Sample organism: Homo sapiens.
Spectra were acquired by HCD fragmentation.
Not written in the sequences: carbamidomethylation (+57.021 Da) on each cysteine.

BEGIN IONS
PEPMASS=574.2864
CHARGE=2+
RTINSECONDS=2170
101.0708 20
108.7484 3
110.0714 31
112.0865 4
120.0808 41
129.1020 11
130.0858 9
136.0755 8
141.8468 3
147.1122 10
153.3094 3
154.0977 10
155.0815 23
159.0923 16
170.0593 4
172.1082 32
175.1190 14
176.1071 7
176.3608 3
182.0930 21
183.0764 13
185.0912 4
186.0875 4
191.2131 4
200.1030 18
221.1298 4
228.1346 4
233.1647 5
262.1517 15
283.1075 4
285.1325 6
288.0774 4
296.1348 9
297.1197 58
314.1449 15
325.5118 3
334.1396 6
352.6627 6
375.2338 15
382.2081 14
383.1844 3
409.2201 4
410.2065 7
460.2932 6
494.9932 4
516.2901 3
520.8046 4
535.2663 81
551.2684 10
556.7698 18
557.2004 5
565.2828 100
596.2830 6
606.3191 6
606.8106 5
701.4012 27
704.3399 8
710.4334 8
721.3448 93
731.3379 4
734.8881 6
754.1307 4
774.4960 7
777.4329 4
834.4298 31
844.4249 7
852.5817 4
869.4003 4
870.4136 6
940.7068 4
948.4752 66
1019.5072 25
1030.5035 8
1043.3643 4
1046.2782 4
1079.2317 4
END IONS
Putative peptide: QANLWCLSR
Estimated confidence: 99%
Mods: only the fixed ones; Chemical formula: C49H78N16O14S; Calculated monoisotopic mass: 1146.5604 Da; Error: -1.9 ppm; Explained intensity: 63%; Cleavages seen: 8 of 8; Protein match: Thyroglobulin (TG, P01266); Organism: Homo sapiens; Precursor neutral mass: 1146.558 Da; Order not fixed by the main ion series: none
Assigned peaks: 565.2828 -> parent-18^2+ | 721.3448 -> y5 | 535.2663 -> y4 | 948.4752 -> y7 | 297.1197 -> b3-17 | 172.1082 -> a2 | 834.4298 -> y6 | 1019.5072 -> y8 | 182.0930 -> b2-18 | 101.0708 -> a1 | 200.1030 -> b2 | 159.0923 -> imm. W | 314.1449 -> b3 | 375.2338 -> y3 | 262.1517 -> y2 | 175.1190 -> y1 | 183.0764 -> b2-17 | 296.1348 -> b3-18 | 410.2065 -> b4-17 | 352.6627 -> y5-17^2+ | 596.2830 -> b5-17 | 409.2201 -> b4-18 | 869.4003 -> b7-17 | 112.0865 -> imm. R-17 | 186.0875 -> int AN | 228.1346 -> int NL